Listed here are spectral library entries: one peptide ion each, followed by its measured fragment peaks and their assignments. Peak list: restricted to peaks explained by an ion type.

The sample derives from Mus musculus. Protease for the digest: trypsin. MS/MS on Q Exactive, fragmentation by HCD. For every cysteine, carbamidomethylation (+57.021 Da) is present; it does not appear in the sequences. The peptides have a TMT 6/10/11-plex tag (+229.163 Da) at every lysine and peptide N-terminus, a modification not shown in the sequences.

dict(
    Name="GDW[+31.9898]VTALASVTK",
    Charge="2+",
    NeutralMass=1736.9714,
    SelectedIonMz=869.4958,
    peaks=[
    (230.170,100,"intact tag"),
    (287.192,7,"b1"),
    (376.276,55,"y1"),
    (402.220,17,"b2"),
    (477.325,29,"y2"),
    (576.396,5,"y3"),
    (592.295,13,"a3"),
    (620.289,21,"b3"),
    (663.423,18,"y4"),
    (691.360,6,"a4"),
    (719.356,6,"b4"),
    (820.409,6,"b5"),
    (891.440,17,"b6"),
    (1004.526,8,"b7"),
    (1075.562,7,"b8"),
    (1144.587,6,"b9-H2O")
]
)
Confidence: 90%

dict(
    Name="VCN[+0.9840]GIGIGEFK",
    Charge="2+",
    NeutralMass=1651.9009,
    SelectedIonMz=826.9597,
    peaks=[
    (102.056,1,"E immonium"),
    (120.081,5,"F immonium"),
    (230.171,100,"intact tag"),
    (301.244,21,"a1"),
    (329.239,28,"b1"),
    (359.250,2,"y1-NH3"),
    (376.276,29,"y1"),
    (461.275,6,"a2"),
    (489.270,12,"b2"),
    (523.345,22,"y2"),
    (604.297,69,"b3"),
    (633.323,2,"a4"),
    (652.388,2,"y3"),
    (661.319,6,"b4"),
    (709.409,14,"y4"),
    (746.411,3,"a5"),
    (774.404,2,"b5"),
    (822.493,3,"y5"),
    (831.424,5,"b6"),
    (879.515,10,"y6"),
    (944.511,2,"b7"),
    (992.597,2,"y7"),
    (1049.620,28,"y8"),
    (1130.576,2,"b9"),
    (1164.647,2,"y9"),
    (1324.678,2,"y10"),
    (1325.677,2,"y10 13C")
]
)
Confidence: 99%

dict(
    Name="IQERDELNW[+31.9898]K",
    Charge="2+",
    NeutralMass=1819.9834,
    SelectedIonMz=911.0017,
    peaks=[
    (230.170,100,"intact tag"),
    (315.259,11,"a1"),
    (343.255,6,"b1"),
    (376.276,21,"y1"),
    (471.314,7,"b2"),
    (577.318,25,"y2-NH3"),
    (594.347,5,"y2"),
    (600.355,6,"b3"),
    (854.457,12,"b5-NH3"),
    (871.478,6,"b5"),
    (902.483,16,"precursor-NH3^2"),
    (902.987,25,"precursor-NH3^2 13C"),
    (932.502,5,"y5-H2O"),
    (950.514,6,"y5"),
    (1000.524,4,"b6"),
    (1065.538,5,"y6")
]
)
Confidence: 90%

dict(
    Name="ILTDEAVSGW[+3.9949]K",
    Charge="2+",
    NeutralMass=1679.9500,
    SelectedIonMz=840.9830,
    peaks=[
    (102.055,1,"E immonium"),
    (230.171,100,"intact tag"),
    (315.260,21,"a1"),
    (316.115,2,"internal DEA"),
    (343.255,33,"b1"),
    (376.276,26,"y1"),
    (428.344,2,"a2"),
    (456.339,12,"b2"),
    (529.390,2,"a3"),
    (549.324,9,"y2-NH3"),
    (557.388,5,"b3"),
    (566.350,4,"y2"),
    (623.373,7,"y3"),
    (672.413,21,"b4"),
    (710.404,15,"y4"),
    (773.461,2,"a5"),
    (801.457,10,"b5"),
    (809.472,5,"y5"),
    (831.977,2,"precursor-H2O^2"),
    (844.495,2,"a6"),
    (872.493,11,"b6"),
    (880.511,6,"y6"),
    (971.561,6,"b7"),
    (991.543,2,"y7-H2O"),
    (1009.554,6,"y7"),
    (1058.603,2,"b8"),
    (1124.579,3,"y8"),
    (1225.628,3,"y9"),
    (1338.710,3,"y10")
]
)
Confidence: 90%

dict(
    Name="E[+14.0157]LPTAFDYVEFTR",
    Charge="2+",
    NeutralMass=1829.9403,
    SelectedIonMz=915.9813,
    peaks=[
    (102.056,2,"E immonium"),
    (112.087,3,"R-NH3 immonium"),
    (120.081,17,"F immonium"),
    (136.076,14,"Y immonium"),
    (158.093,5,"y1-NH3"),
    (173.092,2,"internal TA"),
    (175.119,15,"y1"),
    (221.128,2,"internal FT-CO"),
    (230.171,100,"intact tag"),
    (235.145,4,"internal YV-CO"),
    (249.124,3,"internal FT"),
    (259.141,5,"y2-NH3"),
    (263.102,3,"internal FD"),
    (263.139,2,"internal YV"),
    (276.168,3,"y2"),
    (345.234,37,"a1"),
    (373.229,81,"b1"),
    (392.183,2,"internal YVE"),
    (406.209,2,"y3-NH3"),
    (423.237,10,"y3"),
    (458.318,15,"a2"),
    (486.313,30,"b2"),
    (532.242,3,"internal PTAFD"),
    (666.403,2,"b4-H2O"),
    (684.412,2,"b4"),
    (755.449,6,"b5"),
    (814.411,23,"y6"),
    (902.518,3,"b6"),
    (1017.546,9,"b7"),
    (1147.546,2,"y9"),
    (1248.592,2,"y10"),
    (1345.646,10,"y11"),
    (1346.648,13,"y11 13C")
]
)
Confidence: 90%